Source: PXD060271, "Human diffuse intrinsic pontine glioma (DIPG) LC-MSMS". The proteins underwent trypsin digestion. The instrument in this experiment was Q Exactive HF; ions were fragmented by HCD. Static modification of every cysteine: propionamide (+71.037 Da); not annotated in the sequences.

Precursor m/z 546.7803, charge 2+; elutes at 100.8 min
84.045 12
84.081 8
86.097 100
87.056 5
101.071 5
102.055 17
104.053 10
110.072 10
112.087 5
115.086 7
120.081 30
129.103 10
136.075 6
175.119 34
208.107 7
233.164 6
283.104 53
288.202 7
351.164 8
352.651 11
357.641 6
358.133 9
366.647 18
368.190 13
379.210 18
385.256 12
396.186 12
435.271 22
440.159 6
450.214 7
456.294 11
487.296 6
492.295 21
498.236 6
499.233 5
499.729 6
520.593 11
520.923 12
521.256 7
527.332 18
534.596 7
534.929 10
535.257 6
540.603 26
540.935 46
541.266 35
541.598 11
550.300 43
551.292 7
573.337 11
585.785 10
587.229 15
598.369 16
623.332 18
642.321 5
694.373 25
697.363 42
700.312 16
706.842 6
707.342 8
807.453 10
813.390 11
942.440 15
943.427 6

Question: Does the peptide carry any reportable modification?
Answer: Yes, specifically cyclisation to pyroglutamate on the N-terminus.

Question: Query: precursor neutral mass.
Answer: The expression (m/z − 1.00728) × 2 evaluates to 1091.546 Da.

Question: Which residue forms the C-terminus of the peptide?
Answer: Arginine [R].

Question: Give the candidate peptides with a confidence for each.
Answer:
- [-17.0265]-QGNLFDFLR: 99%

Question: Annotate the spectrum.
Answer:
a1: 84.045
imm(L/I): 86.097
imm(N): 87.056
imm(Q): 101.071
imm(R-17): 112.087
imm(F): 120.081
y1: 175.119
b3: 283.104
y2: 288.202
a4: 368.190
b4: 396.186
y3: 435.271
y4: 550.300
y5: 697.363